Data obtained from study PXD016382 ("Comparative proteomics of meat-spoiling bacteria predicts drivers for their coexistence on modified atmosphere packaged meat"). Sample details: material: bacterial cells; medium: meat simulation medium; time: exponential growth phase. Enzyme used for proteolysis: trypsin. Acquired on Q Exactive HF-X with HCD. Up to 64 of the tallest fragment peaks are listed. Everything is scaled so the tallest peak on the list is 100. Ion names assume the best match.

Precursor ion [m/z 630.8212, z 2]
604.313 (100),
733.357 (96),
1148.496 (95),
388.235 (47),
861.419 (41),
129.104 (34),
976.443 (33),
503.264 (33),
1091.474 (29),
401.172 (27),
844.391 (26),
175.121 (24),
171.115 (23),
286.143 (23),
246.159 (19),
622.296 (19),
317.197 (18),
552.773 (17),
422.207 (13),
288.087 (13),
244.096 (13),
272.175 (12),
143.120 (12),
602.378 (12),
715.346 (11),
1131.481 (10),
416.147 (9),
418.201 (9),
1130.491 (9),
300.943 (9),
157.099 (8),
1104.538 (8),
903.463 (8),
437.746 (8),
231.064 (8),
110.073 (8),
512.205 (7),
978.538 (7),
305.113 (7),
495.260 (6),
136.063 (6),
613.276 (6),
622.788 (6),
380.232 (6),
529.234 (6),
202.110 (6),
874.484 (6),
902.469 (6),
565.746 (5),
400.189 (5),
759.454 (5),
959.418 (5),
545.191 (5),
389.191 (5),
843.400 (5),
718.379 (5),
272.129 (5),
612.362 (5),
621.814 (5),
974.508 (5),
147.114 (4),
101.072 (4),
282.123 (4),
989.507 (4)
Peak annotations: y1 at 175.121; y2 at 246.159; y7 at 759.454; y7++ at 380.232; y8 at 874.484; y8++ at 437.746; y9 at 989.507; y9++ at 495.260; y10 at 1104.538; y10++ at 552.773; b2 at 157.099; b3 at 272.129; b8++ at 401.172; a2 at 129.104; p-H2O++ at 621.814
Call: GVDDDKGNLTAR (99%)
Elemental formula: C50H85N17O21
Calculated mass: 1259.6106 Da
Explained intensity: 18%
Bonds covered: 7 of 11
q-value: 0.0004
Measured neutral mass: 1259.628 Da
Order taken from the database: G1-V2, K6-N8, L9-T10
Likely co-fragmented peptide: IGDDQETDAAAR (2+), giving b2 at 171.115; b3 at 286.143; y3 at 317.197; y4 at 388.235; y5 at 503.264; b5 at 529.234; y6 at 604.313; y7 at 733.357; y8 at 861.419; y9 at 976.443; y10 at 1091.474; y11 at 1148.496